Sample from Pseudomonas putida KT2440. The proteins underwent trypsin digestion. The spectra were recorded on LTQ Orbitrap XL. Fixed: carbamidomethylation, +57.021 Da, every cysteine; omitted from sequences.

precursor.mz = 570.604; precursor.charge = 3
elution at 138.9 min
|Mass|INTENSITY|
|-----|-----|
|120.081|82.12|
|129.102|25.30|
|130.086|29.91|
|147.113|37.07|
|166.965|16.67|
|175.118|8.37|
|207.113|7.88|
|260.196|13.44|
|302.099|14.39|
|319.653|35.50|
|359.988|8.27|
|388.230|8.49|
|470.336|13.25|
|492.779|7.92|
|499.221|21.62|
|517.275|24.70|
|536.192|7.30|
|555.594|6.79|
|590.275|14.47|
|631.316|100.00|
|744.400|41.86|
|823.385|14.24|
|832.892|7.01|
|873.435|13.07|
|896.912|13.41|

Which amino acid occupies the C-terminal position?
Arginine (R).

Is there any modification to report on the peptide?
No, there is none to report.

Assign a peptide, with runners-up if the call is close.
FSDGEISTEINENVR
Assignment confidence: firm
Alternative assignments: none close

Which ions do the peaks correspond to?
175.118: y1; 388.230: y3; 517.275: y4; 631.316: y5; 744.400: y6; 873.435: y7; 536.192: b5; 207.113: a2; 302.099: int DGE; 120.081: F immonium